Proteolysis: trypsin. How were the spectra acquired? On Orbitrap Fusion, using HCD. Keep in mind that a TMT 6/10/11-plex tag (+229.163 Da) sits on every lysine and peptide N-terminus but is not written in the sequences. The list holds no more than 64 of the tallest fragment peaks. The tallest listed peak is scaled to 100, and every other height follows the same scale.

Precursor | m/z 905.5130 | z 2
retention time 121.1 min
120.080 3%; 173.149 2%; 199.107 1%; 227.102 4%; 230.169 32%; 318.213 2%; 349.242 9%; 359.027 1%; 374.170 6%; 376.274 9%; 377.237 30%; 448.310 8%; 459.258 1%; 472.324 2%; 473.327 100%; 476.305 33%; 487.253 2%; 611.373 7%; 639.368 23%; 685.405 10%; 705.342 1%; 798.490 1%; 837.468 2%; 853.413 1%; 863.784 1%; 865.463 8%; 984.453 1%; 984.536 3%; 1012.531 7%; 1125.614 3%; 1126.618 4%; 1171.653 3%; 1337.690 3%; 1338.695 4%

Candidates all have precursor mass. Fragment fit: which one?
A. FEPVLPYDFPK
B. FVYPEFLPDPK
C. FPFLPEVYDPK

B. The number of matched b and y ions is 4 for A, 12 for B and 4 for C.

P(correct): 99%
Peak assignments: {"Imm-F": 120.08, "internal PE-CO": 199.11, "internal PE": 227.10, "tag ion": 230.17, "a1": 349.24, "internal PEF": 374.17, "y1": 376.27, "b1": 377.24, "a2": 448.31, "y2": 473.33, "b2": 476.31, "internal PEFL": 487.25, "a3": 611.37, "b3": 639.37, "y4": 685.41, "y5": 798.49, "a5": 837.47, "b5": 865.46, "a6": 984.54, "b6": 1012.53, "b7": 1125.61, "b7 13C": 1126.62, "y8": 1171.65, "b9": 1337.69, "b9 13C": 1338.70}